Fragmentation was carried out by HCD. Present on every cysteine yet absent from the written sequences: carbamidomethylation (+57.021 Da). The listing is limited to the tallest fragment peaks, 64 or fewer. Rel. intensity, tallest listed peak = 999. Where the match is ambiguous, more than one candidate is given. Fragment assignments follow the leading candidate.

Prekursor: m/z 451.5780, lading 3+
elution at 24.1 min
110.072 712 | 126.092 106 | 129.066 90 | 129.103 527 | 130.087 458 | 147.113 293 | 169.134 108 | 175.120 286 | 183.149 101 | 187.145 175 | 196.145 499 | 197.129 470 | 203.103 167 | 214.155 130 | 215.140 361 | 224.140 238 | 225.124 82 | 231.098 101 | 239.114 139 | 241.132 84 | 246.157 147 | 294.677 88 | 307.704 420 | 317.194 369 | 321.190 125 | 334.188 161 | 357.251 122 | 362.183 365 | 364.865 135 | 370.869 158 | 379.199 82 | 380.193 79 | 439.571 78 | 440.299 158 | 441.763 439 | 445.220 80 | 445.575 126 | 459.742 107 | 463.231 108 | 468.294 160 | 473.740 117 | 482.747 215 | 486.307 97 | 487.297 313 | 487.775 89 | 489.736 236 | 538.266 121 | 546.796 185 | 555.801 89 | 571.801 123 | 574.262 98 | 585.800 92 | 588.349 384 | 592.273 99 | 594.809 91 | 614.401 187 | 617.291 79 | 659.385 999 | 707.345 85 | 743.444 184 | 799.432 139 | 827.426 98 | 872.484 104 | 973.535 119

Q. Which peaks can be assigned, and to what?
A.
110.072,immonium H
129.103,y(1)-H2O
130.087,y(1)-NH3
307.704,y(5)^2
362.183,b(3)-H2O
215.140,a(2)
147.113,y(1)
489.736,b(8)-H2O^2
614.401,y(5)
546.796,y(9)-H2O^2
743.444,y(6)
468.294,internal TRPL
370.869,y(9)^3
445.575,p-H2O^3
357.251,y(3)
538.266,b(9)-H2O^2
973.535,y(8)
463.231,b(4)-H2O
872.484,y(7)
592.273,b(5)-H2O
594.809,b(10)-H2O^2
555.801,y(9)^2
225.124,b(2)-H2O
380.193,b(3)

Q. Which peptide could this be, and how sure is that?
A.
1. ELHTEETRPLK: very strong, 99%